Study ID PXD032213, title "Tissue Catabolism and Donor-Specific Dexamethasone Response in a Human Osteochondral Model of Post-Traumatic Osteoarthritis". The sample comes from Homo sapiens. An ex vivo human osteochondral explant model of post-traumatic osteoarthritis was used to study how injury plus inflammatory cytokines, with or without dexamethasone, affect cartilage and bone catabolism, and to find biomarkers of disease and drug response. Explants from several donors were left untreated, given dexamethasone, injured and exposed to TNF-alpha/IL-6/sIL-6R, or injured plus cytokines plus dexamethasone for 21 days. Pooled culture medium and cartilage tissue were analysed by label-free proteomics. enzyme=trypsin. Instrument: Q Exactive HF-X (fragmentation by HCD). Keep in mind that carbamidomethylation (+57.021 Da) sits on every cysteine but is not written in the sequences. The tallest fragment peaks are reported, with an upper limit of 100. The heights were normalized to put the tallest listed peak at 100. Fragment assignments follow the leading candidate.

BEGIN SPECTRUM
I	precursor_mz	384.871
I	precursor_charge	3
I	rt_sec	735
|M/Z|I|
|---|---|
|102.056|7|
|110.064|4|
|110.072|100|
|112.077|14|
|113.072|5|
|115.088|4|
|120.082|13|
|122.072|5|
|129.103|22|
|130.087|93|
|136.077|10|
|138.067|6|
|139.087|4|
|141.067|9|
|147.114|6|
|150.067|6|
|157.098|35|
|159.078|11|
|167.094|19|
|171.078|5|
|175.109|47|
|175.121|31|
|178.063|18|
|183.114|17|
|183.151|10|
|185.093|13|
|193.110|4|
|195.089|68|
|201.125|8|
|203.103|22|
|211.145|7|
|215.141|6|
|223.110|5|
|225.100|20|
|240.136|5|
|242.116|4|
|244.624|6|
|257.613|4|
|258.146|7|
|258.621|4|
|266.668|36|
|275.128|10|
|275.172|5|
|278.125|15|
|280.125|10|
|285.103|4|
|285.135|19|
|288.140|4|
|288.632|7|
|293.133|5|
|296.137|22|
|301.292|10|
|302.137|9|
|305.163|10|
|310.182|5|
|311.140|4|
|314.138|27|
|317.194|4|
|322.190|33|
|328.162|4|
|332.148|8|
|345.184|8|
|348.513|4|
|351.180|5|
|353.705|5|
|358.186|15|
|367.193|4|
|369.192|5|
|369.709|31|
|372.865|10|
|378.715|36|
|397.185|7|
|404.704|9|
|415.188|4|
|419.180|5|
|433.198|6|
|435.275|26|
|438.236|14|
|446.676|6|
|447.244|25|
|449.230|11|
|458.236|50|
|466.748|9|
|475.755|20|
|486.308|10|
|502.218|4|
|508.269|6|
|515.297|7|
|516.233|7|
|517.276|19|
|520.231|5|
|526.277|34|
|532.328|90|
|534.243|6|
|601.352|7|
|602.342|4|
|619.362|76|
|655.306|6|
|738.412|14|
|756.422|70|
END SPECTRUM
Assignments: 110.072 [imm H]; 120.082 [imm F]; 141.067 [int(TG-H2O)]; 159.078 [int(TG)]; 167.094 [int(GH-CO)]; 175.109 [a2+]; 175.121 [y1+]; 183.151 [int(PL-CO)]; 185.093 [b2-H2O+]; 195.089 [int(GH)]; 203.103 [b2+]; 211.145 [int(PL)]; 225.100 [int(HS)]; 242.116 [b3-H2O+]; 258.621 [b5-H2O++]; 266.668 [y4++]; 275.128 [int(HH)]; 278.125 [int(TGH-H2O)]; 296.137 [int(TGH)]; 302.137 [b6-H2O++]; 305.163 [y2-NH3+]; 310.182 [y5++]; 311.140 [b6++]; 322.190 [y2+]; 332.148 [int(GHH)]; 369.192 [a4+]; 369.709 [y6-H2O++]; 378.715 [y6++]; 397.185 [b4+]; 419.180 [int(GHHS)]; 433.198 [int(TGHH)]; 435.275 [y3+]; 438.236 [y7-H2O++]; 447.244 [y7++]; 466.748 [y8-H2O++]; 475.755 [y8++]; 515.297 [y4-NH3+]; 516.233 [b5-H2O+]; 517.276 [y9-H2O++]; 526.277 [y9++]; 532.328 [y4+]; 534.243 [b5+]; 601.352 [y5-H2O+]; 619.362 [y5+]; 738.412 [y6-H2O+]; 756.422 [y6+]
Rank 1: TTGHHSPLFR (prob. 99%)
Modifications: none
Elemental formula: C51H77N17O14
Monoisotopic mass: 1151.5836 Da
Explained intensity: 65%
Bonds covered: 9 of 9
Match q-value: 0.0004
Source protein: Chitinase-3-like protein 1 (CHI3L1, P36222)
Residues: 215-224
Protein's organism: Homo sapiens
Measured neutral mass: 1151.591 Da
Termini: one end was not made by the enzyme
Order taken from the database: none